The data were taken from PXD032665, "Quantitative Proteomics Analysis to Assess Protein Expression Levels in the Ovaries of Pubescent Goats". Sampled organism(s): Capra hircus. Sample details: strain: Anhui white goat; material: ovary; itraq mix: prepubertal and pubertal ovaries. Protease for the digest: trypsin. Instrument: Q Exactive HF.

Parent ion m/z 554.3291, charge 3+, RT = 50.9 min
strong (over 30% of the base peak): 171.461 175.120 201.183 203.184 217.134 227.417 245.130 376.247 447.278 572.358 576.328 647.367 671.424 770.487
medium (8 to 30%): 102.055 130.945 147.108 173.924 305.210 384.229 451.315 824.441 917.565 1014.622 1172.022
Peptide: (itraq8)-AAEAPFVVNAVIR (99%)
PTMs: an iTRAQ 8-plex tag on the N-terminus; Formula: C69[13C]7H125N20[15N]O20; Calculated mass: 1659.9615 Da; Intensity explained: 64%; Bond coverage: 9 of 12; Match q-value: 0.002; From protein: Transmembrane protein 231 (TMEM231, A0A452FZ58); Observed mass: 1659.965 Da; Residues whose order the peaks leave open: N9-I12
Interpreted peaks: 102.055 = Imm-E; 175.120 = y1; 217.134 = internal-PF-CO; 245.130 = internal-PF; 376.247 = b1; 447.278 = b2; 572.358 = y5; 576.328 = b3; 647.367 = b4; 671.424 = y6; 770.487 = y7; 917.565 = y8; 1014.622 = y9